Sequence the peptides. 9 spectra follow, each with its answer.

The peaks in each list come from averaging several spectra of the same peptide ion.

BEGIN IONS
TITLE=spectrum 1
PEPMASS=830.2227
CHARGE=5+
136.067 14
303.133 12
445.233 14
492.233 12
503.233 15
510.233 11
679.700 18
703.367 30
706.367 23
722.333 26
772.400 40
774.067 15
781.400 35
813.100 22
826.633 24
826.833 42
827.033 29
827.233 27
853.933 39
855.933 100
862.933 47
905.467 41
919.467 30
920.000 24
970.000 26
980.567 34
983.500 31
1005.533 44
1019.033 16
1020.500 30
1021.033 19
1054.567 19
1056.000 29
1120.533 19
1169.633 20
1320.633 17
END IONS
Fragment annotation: 445.233 y4 | 722.333 y6 | 1005.533 y9 | 1120.533 y10 | 1320.633 y12 | 855.933 y16++ | 905.467 y17++ | 970.000 y18++ | 1020.500 y19++ | 1056.000 y20++ | 980.567 b9 | 781.400 b14++ | 862.933 b15++ | 919.467 b16++ | 983.500 b17++ | 1019.033 b18++ | 679.700 b18+++ | 1054.567 b19++ | 703.367 b19+++ | 1169.633 b21++ | 813.100 b22+++ | 772.400 b14-H2O++ | 853.933 b15-H2O++ | 826.633 parent-H2O^5 | 826.833 parent-NH3^5 | 827.033 parent-NH3^5 M+1 | 827.233 parent-NH3^5 M+2
Peptide: SIIQRPLGDHQTQSYLQAATEVPVGHSLDPSVNYNSPK, highly likely
Theoretical neutral mass: 4146.0770 Da
Intensity explained: 85%

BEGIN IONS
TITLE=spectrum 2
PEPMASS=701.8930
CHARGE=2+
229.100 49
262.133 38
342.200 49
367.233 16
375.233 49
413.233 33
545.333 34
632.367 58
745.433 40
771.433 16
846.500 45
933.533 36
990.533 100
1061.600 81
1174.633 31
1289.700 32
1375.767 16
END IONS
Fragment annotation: 262.133 y2 | 375.233 y3 | 545.333 y5 | 632.367 y6 | 745.433 y7 | 846.500 y8 | 933.533 y9 | 990.533 y10 | 1061.600 y11 | 1174.633 y12 | 1289.700 y13 | 342.200 b3 | 413.233 b4 | 771.433 b8
Peptide: IDLAGSTLSGILDK, almost certain
Theoretical neutral mass: 1401.7715 Da
Intensity explained: 89%

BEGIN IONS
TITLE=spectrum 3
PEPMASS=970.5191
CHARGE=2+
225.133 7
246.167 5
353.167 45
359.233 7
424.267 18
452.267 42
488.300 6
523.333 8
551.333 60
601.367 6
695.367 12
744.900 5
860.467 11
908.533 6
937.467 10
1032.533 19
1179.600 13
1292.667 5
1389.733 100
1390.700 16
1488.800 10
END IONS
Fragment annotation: 246.167 y2 | 359.233 y3 | 488.300 y4 | 601.367 y5 | 860.467 y7 | 1032.533 y9 | 1179.600 y10 | 1292.667 y11 | 1389.733 y12 | 695.367 y12++ | 1488.800 y13 | 744.900 y13++ | 225.133 b2 | 452.267 b4 | 551.333 b5 | 908.533 b8 | 523.333 a5
Peptide: Q(-17.03)LQVVPLFGDMQIELAR, almost certain
Theoretical neutral mass: 1939.0237 Da
Intensity explained: 78%

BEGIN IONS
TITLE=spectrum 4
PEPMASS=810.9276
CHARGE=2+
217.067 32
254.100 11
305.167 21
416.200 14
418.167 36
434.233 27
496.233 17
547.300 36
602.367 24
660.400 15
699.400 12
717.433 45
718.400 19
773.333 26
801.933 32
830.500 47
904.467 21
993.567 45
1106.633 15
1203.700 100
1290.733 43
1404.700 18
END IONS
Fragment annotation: 434.233 y4 | 547.300 y5 | 660.400 y6 | 717.433 y7 | 830.500 y8 | 993.567 y9 | 1106.633 y10 | 1203.700 y11 | 602.367 y11++ | 1290.733 y12 | 418.167 b4 | 904.467 b8 | 416.200 y4-H2O | 699.400 y7-H2O | 773.333 b7-H2O | 801.933 parent-H2O++
Peptide: SENSPLYIGILETGK, almost certain
Theoretical neutral mass: 1619.8407 Da
Intensity explained: 82%

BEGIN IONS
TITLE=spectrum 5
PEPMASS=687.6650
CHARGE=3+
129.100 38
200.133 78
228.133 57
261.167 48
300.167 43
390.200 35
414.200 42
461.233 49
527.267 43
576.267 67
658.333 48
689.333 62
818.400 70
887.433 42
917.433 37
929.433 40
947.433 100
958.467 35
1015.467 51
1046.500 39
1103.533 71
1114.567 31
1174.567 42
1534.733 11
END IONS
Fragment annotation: 390.200 y3 | 461.233 y4 | 576.267 y5 | 689.333 y6 | 818.400 y7 | 947.433 y8 | 1046.500 y9 | 1103.533 y10 | 1174.567 y11 | 1534.733 y14 | 917.433 y17++ | 228.133 b2 | 414.200 b4 | 527.267 b5 | 658.333 b6 | 887.433 b8 | 958.467 b9 | 1015.467 b10 | 1114.567 b11 | 129.100 y1-H2O | 929.433 y8-H2O | 200.133 a2
Peptide: NIADLMTQAGVEELDAENK, almost certain
Theoretical neutral mass: 2059.9732 Da
Intensity explained: 92%

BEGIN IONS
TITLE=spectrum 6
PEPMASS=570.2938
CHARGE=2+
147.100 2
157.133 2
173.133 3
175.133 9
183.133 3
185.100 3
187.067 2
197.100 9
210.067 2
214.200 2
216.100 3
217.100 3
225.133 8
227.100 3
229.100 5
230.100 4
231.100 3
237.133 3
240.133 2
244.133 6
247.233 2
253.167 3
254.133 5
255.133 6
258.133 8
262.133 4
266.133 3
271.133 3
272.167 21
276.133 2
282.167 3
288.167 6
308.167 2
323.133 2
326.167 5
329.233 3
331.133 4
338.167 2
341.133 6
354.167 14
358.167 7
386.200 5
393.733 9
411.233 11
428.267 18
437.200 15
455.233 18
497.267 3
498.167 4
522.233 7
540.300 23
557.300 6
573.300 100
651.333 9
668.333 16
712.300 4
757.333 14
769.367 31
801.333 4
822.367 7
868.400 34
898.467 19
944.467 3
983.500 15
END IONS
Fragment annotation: 272.167 y2 | 428.267 y3 | 557.300 y4 | 354.167 b3 | 712.300 b6 | 868.400 b7 | 411.233 y3-NH3 | 668.333 y5-NH3 | 769.367 y6-NH3 | 437.200 b4-H2O | 326.167 a3
Peptide: Q(-17.03)IETQERPR, almost certain
Theoretical neutral mass: 1138.5731 Da
Intensity explained: 31%

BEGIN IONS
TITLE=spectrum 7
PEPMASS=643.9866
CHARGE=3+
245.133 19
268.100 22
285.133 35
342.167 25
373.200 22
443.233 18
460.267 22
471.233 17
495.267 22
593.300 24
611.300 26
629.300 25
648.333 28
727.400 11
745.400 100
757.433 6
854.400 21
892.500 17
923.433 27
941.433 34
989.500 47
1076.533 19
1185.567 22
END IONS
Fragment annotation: 460.267 y4 | 648.333 y6 | 745.400 y7 | 373.200 y7++ | 989.500 y9 | 495.267 y9++ | 1076.533 y10 | 285.133 b2 | 342.167 b3 | 629.300 b6 | 854.400 b8 | 941.433 b9 | 471.233 b9++ | 1185.567 b11 | 593.300 b11++ | 245.133 y2-NH3 | 443.233 y4-NH3 | 727.400 y7-H2O | 611.300 b6-H2O | 923.433 b9-H2O
Peptide: FHGLSSPQSPFPSTPTSR, highly likely
Theoretical neutral mass: 1928.9381 Da
Intensity explained: 93%

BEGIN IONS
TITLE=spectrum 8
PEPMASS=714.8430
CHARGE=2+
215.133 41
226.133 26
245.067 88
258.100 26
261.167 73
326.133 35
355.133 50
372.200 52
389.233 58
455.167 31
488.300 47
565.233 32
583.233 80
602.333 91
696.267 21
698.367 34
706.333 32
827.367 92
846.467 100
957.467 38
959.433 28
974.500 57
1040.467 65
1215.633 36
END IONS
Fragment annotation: 488.300 y4 | 602.333 y5 | 846.467 y7 | 974.500 y8 | 326.133 b3 | 455.167 b4 | 583.233 b5 | 827.367 b7 | 1040.467 b9 | 372.200 y3-NH3 | 698.367 y6-NH3 | 957.467 y8-NH3 | 565.233 b5-H2O | 696.267 b6-H2O | 706.333 parent-NH3++
Peptide: E(-18.01)VDEQMLNVQNK, almost certain
Theoretical neutral mass: 1427.6715 Da
Intensity explained: 65%

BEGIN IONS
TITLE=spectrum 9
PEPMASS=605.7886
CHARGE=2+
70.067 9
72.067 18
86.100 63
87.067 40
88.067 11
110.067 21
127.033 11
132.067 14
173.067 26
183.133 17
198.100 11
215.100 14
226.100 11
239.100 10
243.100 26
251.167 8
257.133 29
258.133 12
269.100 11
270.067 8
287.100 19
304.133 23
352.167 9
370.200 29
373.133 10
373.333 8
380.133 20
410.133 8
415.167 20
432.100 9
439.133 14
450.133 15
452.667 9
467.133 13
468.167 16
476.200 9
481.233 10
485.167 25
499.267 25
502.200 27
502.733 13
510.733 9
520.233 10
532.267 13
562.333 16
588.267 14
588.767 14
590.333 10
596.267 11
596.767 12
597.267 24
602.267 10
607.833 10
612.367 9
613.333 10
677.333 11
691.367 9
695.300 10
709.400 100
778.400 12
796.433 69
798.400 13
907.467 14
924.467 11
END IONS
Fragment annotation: 257.133 y2 | 370.200 y3 | 499.267 y4 | 612.367 y5 | 709.400 y6 | 796.433 y7 | 924.467 y8 | 287.100 b3 | 415.167 b4 | 502.200 b5 | 481.233 y4-H2O | 691.367 y6-H2O | 778.400 y7-H2O | 907.467 y8-NH3 | 269.100 b3-H2O | 270.067 b3-NH3 | 485.167 b5-NH3 | 695.300 b7-NH3 | 596.767 parent-H2O++ | 597.267 parent-NH3++ | 590.333 PIELH internal | 70.067 imm(P) | 86.100 imm(L/I) | 258.133 y2 M+1
Peptide: GDNQSPIELHT, almost certain
Theoretical neutral mass: 1209.5626 Da
Intensity explained: 51%

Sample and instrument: Sampled organism(s): Rattus norvegicus. Fragmentation mode: CID.